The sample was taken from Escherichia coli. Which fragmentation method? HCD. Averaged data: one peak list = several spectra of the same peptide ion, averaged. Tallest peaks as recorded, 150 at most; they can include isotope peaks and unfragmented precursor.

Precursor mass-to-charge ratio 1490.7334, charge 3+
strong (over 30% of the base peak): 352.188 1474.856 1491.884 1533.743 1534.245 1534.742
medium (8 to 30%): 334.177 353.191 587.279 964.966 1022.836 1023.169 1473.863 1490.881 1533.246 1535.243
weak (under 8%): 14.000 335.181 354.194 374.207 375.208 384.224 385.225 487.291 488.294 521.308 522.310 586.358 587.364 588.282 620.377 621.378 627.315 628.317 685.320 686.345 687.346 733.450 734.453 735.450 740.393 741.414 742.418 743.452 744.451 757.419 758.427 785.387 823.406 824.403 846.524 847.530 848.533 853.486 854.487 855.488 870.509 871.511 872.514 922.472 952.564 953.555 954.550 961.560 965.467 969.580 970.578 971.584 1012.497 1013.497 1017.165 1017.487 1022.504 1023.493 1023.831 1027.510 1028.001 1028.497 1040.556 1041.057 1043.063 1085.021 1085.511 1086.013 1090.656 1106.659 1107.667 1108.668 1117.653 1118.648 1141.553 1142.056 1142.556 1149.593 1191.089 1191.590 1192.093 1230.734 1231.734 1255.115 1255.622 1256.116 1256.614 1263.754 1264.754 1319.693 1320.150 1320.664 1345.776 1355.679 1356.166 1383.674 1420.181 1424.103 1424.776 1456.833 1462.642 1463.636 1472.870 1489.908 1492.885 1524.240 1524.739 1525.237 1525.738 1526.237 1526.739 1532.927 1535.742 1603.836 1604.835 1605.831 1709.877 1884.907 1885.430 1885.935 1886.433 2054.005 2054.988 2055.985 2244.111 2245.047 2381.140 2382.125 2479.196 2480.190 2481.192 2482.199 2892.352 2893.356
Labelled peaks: 587.279: y5, 686.345: y6 +V, 823.406: y7 +H, 922.472: y8 +V, 1149.593: y10 +NI, 1319.693: y12 +GL, 1603.836: y14 +HF, 964.966: b17-NH3++, 588.282: y5 iso1, 687.346: y6 iso1, 824.403: y7 iso1, 965.467: b17-NH3++ iso1, 1604.835: y14 iso1, 1605.831: y14 iso2
Possible sequences:
1) LTC[+57.0215]VFVDN[+0.9840]GLLRLNEAEQVLDM[+15.9949]FGDHFGLNIVHVPAEDR | low
2) LTC[+57.0215]VFVDNGLLRLN[+0.9840]EAEQVLDM[+15.9949]FGDHFGLNIVHVPAEDR | very low